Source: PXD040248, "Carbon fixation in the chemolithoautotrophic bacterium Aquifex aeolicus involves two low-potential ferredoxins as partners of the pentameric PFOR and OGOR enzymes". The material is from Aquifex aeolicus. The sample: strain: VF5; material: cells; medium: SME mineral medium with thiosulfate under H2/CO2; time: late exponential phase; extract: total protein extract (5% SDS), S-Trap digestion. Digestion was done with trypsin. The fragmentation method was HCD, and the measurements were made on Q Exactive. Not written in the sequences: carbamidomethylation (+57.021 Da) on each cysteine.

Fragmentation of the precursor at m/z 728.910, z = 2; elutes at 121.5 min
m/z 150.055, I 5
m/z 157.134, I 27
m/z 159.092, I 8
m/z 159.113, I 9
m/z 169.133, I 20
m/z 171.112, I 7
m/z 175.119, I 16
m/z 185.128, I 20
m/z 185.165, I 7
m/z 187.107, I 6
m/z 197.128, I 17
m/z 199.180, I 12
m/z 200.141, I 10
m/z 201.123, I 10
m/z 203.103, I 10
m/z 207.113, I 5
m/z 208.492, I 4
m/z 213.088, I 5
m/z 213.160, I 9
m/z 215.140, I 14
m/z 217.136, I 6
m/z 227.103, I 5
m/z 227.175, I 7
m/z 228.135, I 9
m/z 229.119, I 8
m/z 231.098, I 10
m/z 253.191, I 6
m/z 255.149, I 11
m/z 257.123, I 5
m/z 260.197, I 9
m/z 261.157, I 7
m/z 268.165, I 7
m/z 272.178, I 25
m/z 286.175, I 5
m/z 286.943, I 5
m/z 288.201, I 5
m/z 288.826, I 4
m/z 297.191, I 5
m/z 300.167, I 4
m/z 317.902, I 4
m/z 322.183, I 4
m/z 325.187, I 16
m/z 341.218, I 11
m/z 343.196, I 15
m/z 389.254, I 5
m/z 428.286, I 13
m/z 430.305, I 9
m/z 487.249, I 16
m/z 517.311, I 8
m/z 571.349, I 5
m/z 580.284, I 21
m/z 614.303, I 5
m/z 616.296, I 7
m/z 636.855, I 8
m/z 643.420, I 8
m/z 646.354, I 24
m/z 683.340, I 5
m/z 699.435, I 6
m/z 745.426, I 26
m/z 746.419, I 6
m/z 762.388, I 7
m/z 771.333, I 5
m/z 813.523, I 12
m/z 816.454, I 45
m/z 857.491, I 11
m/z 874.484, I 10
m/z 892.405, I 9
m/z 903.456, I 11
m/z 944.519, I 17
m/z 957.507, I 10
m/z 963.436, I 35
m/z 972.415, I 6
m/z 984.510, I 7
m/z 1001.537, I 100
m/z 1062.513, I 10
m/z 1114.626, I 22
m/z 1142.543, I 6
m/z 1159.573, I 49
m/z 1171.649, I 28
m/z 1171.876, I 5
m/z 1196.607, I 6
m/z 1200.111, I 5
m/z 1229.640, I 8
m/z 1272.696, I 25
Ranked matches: {"ALTGLGQAVEQTLR": "confident"}
Cleavages seen: 12 of 13; Protein: DUF505 domain-containing protein (aq_752, O66955); Neutral mass: 1455.805 Da; Order taken from the database: A1-L2
Peak labels:
157.134  a2
171.112  int GL
175.119  y1
185.128  b2
197.128  int LT-H2O
201.123  int VE-CO
215.140  int LT
228.135  int GLG
229.119  int VE
257.123  int GQA
268.165  b3-H2O
286.175  b3
288.201  y2
325.187  b4-H2O
343.196  b4
389.254  y3
517.311  y4
636.855  y12++
646.354  y5
745.426  y6
816.454  y7
944.519  y8
984.510  y9-NH3
1001.537  y9
1114.626  y10
1171.649  y11
1272.696  y12